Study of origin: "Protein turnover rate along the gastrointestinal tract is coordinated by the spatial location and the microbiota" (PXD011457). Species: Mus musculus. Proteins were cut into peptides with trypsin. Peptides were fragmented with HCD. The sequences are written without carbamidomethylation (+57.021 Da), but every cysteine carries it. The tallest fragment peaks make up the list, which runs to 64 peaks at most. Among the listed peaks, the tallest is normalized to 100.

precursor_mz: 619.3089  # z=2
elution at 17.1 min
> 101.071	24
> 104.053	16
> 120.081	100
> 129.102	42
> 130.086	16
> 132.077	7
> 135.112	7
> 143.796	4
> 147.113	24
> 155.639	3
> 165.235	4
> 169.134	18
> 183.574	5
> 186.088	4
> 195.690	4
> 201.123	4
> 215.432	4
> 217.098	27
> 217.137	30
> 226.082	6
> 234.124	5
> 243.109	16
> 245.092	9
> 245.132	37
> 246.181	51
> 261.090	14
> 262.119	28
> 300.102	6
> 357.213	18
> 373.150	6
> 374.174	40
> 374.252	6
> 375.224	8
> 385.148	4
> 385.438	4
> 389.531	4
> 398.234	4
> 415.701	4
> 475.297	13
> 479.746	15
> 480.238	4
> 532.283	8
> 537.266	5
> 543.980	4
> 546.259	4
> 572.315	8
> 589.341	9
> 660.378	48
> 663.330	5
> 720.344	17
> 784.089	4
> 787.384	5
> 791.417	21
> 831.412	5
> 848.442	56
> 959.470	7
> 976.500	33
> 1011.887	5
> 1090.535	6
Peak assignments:
101.071: imm(Q)
104.053: imm(M)
120.081: imm(F)
129.102: y1-H2O
130.086: y1-NH3
147.113: y1
186.088: int QG
234.124: a2
243.109: int NQ
245.092: b2-NH3
262.119: b2
373.150: b3-NH3
374.252: y3
475.297: y4
479.746: y9-H2O(2+)
480.238: y9-NH3(2+)
537.266: y10-NH3(2+)
546.259: b10(2+)
572.315: y5-NH3
589.341: y5
660.378: y6
791.417: y7
831.412: y8-NH3
848.442: y8
959.470: y9-NH3
976.500: y9
1090.535: y10
Call: FNQGMANTARK
Probability: 99%
Could also be: none in contention
Elemental formula: C51H84N18O16S | Error: -0.1 ppm | Bonds covered: 9 of 10 | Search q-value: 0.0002 | Protein's organism: Mus musculus | Observed mass: 1236.603 Da